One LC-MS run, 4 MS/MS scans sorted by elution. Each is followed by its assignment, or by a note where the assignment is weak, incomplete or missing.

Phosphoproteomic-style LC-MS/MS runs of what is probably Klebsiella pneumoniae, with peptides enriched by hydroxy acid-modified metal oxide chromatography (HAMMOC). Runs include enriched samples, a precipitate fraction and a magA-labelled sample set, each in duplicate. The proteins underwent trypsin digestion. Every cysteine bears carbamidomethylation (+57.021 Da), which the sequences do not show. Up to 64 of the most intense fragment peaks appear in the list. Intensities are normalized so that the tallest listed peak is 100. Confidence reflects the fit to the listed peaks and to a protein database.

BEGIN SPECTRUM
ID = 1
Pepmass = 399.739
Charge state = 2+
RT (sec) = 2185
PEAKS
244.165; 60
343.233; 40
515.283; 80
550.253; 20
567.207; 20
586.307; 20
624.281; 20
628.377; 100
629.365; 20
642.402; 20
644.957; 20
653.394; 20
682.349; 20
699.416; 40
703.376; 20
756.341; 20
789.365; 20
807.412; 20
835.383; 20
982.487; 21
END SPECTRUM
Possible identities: {"VALGDVPK": "probable"}
Modified residues: none | Formula: C36H63N9O11 | Share of listed intensity explained: 52% | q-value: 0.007 | Neutral mass: 797.463 Da | Stretches of unproven order: G4-D5, P7-K8
Fragment ions:
- 628.38: y6
- 515.28: y5
- 244.17: y2
- 343.23: y3
- 699.42: y7

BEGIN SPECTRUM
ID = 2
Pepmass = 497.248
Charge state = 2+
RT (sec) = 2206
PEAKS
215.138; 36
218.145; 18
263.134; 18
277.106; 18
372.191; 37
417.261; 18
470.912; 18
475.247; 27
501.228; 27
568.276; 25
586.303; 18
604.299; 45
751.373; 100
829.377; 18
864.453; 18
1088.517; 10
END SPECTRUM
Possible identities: {"ELFEEQAK": "confident"}
Modified residues: none | Formula: C44H68N10O16 | Share of listed intensity explained: 76% | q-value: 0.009 | Neutral mass: 992.481 Da | Stretches of unproven order: E5-Q6, A7-K8
Fragment ions:
- 751.37: y6
- 604.30: y5
- 372.19: b3-H2O
- 215.14: a2
- 475.25: y4
- 501.23: b4-H2O
- 218.15: y2
- 586.30: y5-H2O
- 829.38: b7-H2O
- 864.45: y7

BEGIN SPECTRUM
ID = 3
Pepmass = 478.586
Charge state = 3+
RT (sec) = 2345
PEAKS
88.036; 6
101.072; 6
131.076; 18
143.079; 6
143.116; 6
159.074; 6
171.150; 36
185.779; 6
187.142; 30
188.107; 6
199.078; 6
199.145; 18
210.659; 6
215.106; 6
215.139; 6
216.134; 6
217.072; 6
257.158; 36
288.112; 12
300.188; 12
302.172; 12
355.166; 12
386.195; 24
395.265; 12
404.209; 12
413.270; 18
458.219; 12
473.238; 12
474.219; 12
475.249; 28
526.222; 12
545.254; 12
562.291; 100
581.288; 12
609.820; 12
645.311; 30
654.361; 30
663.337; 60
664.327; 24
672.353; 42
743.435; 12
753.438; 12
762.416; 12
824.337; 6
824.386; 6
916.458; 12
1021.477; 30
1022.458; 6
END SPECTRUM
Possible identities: {"VVTLSGDVTSAEQK": "confident"}
Modified residues: none | Formula: C60H104N16O24 | Share of listed intensity explained: 76% | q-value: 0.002 | Neutral mass: 1432.736 Da | Stretches of unproven order: S5-D7, E12-K14
Fragment ions:
- 562.29: y5
- 663.34: y6
- 672.35: b7
- 171.15: a2
- 257.16: y2-H2O
- 1021.48: y10
- 187.14: internal TL-CO
- 645.31: y6-H2O
- 654.36: b7-H2O
- 475.25: y4
- 386.20: y3-H2O
- 199.15: b2
- 413.27: b4
- 300.19: b3
- 302.17: internal TLS
- 395.27: b4-H2O
- 404.21: y3
- 458.22: y4-NH3
- 545.25: y5-NH3
- 609.82: y12-NH3^2+
- 753.44: b8-H2O
- 762.42: y7
- 916.46: y9-H2O
- 101.07: immonium Q
- 159.07: internal SA
- 215.11: internal DV
- 215.14: internal TL

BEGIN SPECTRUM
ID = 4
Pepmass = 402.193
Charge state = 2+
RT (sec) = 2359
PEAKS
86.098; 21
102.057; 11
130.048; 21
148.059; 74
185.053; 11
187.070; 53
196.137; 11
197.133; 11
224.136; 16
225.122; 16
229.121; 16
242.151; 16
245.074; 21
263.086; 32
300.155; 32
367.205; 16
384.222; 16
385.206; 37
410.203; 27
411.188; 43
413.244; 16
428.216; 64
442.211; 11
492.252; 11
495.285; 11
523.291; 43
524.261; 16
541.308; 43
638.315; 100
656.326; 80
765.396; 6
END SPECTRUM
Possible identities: {"QLGELDE": "likely"}
Neutral mass: 802.371 Da
Fragment ions:
- 638.32: b6-H2O
- 656.33: b6
- 148.06: y1
- 428.22: b4
- 187.07: internal GE
- 411.19: b4-NH3
- 523.29: b5-H2O
- 541.31: b5
- 263.09: y2
- 300.16: internal LGE
- 410.20: b4-H2O
- 86.10: immonium L/I
- 130.05: y1-H2O
- 245.07: y2-H2O
- 224.14: b2-H2O
- 225.12: b2-NH3
- 229.12: internal LD
- 242.15: b2
- 413.24: internal LGEL
- 524.26: b5-NH3
- 102.06: immonium E